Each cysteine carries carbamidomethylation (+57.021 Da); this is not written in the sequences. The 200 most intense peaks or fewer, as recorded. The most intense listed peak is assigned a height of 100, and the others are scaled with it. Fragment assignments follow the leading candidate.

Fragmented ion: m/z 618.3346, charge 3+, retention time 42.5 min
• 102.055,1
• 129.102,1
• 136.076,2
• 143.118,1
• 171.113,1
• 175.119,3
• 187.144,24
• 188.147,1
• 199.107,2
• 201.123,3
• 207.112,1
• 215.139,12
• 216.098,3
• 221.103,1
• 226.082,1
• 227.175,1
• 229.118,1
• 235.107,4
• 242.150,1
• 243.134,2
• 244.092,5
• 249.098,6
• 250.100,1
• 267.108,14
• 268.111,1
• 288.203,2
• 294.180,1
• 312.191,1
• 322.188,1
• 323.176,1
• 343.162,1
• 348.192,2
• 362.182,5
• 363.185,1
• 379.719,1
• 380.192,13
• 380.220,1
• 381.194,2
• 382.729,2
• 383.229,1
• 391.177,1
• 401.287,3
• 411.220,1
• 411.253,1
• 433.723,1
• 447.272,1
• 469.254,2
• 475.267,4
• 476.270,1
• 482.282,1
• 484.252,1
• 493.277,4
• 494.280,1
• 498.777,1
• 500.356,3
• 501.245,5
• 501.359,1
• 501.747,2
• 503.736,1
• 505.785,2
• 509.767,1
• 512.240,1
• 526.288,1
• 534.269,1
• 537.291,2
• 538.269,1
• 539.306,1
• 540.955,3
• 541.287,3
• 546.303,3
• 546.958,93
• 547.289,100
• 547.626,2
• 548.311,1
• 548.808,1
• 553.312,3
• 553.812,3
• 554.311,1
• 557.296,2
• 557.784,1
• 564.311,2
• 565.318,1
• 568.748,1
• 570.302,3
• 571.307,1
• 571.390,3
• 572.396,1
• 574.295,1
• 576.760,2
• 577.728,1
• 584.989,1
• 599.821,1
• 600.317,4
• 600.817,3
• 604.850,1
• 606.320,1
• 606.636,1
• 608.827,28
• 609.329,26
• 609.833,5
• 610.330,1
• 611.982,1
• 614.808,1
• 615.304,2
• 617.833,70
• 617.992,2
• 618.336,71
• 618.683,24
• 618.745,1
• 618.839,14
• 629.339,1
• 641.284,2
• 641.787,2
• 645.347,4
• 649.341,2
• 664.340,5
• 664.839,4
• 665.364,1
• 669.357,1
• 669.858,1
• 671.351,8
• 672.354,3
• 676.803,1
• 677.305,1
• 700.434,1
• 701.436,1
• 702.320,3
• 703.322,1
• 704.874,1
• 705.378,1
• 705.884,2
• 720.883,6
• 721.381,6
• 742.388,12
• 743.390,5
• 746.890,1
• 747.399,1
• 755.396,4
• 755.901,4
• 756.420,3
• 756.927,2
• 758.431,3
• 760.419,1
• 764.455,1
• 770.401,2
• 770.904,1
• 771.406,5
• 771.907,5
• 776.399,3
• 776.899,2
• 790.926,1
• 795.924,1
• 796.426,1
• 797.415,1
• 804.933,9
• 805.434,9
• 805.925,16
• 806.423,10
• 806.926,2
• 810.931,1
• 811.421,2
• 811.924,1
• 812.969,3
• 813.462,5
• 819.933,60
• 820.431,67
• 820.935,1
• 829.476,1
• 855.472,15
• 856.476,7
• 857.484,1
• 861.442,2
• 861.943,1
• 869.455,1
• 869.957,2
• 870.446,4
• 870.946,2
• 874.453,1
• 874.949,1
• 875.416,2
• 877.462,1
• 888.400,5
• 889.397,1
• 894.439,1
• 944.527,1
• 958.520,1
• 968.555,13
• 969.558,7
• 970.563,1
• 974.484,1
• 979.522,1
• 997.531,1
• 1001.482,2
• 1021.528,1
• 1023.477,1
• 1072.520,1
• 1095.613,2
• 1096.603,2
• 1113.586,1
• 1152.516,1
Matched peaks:
* 175.119 = y1
* 537.291 = y4
* 764.455 = y6
* 382.729 = y6^2+
* 1113.586 = y9
* 557.296 = y9^2+
* 614.808 = y10^2+
* 664.340 = y11^2+
* 720.883 = y12^2+
* 819.933 = y14^2+
* 546.958 = y14^3+
* 215.139 = b2
* 312.191 = b3
* 771.406 = b14^2+
* 810.931 = y14-H2O^2+
* 811.421 = y14-NH3^2+
* 294.180 = b3-H2O
* 187.144 = a2
* 618.336 = precursor^3+
* 526.288 = internal-PTLVD
* 188.147 = a2 isotope
* 383.229 = y6^2+ isotope
* 547.289 = y14^3+ isotope
* 547.626 = y14^3+ 2nd isotope
* 664.839 = y11^2+ isotope
* 721.381 = y12^2+ isotope
* 771.907 = b14^2+ isotope
* 811.924 = y14-NH3^2+ isotope
* 820.431 = y14^2+ isotope
* 820.935 = y14^2+ 2nd isotope
Leading candidate: TIPTLVDFSDVKPQHR (0.99)
Molecular formula: C83H133N23O25; Theoretical neutral mass: 1851.9843 Da; Precursor mass error: -1.3 ppm; Matched intensity: 46%; Cleavages seen: 10 of 15; Measured neutral mass: 1851.982 Da; Order not shown by the fragments: T1-I2, F8-D10, V11-K12, P13-Q14
Likely also present: EHLLATTFFR/2 at m/z 617.83, with b2 267.108, y2 322.188, b3 380.192, y3 469.254, b4 493.277, b5 564.311, y4 570.302, b6 665.364, y5 671.351, y6 742.388, y7 855.472, y8 968.555

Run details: Sample details: run type: standard. The fragmentation method was HCD. These are synthetic peptides, not a digest.